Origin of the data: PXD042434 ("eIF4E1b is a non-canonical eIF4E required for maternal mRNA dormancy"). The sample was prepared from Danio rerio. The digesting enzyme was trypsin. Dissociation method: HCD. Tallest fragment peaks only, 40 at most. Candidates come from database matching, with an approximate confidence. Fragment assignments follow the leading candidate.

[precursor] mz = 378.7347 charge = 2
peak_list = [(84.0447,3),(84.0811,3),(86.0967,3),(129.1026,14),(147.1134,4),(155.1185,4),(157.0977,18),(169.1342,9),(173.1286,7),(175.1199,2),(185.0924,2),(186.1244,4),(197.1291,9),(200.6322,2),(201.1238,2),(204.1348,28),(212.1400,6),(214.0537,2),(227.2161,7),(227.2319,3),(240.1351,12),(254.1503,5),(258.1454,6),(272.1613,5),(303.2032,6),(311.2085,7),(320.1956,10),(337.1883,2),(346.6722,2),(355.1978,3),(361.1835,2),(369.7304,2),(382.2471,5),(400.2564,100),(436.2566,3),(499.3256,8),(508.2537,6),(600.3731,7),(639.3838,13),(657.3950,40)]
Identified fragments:
| m/z | ion |
|---|---|
| 147.11 | y1 +K |
| 204.13 | y2 +G |
| 303.20 | y3 +V |
| 400.26 | y4 +P |
| 200.63 | y4++ |
| 499.33 | y5 +V |
| 600.37 | y6 +T |
| 657.40 | y7 +G |
| 157.10 | b2 +VG |
| 258.15 | b3 +T |
| 186.12 | y2-H2O |
| 382.25 | y4-H2O |
| 639.38 | y7-H2O |
| 320.20 | y7-H2O++ |
| 240.14 | b3-H2O |
| 436.26 | b5-H2O |
| 129.10 | a2 |
| 369.73 | precursor-H2O++ |
| 169.13 | int(VP-CO) |
| 173.13 | int(TV-CO) |
| 197.13 | int(VP) |
| 201.12 | int(TV) |
| 254.15 | int(PVG) |
| 355.20 | int(GTVP) |
| 84.08 | immonium K-NH3 |
Candidate: VGTVPVGK, probability 99%
PTMs: none | Molecular formula: C34H61N9O10 | Monoisotopic mass: 755.4541 Da | Precursor mass error: +0.9 ppm | Explained intensity: 86% | Backbone bonds with an ion: 7 of 7 | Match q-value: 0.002 | Protein match: Elongation factor 1-alpha (eef1a1l3, Q7ZWA1) | Location: 284-291 | Species: Danio rerio | Precursor neutral mass: 755.455 Da | Cleavage: one end was not made by the enzyme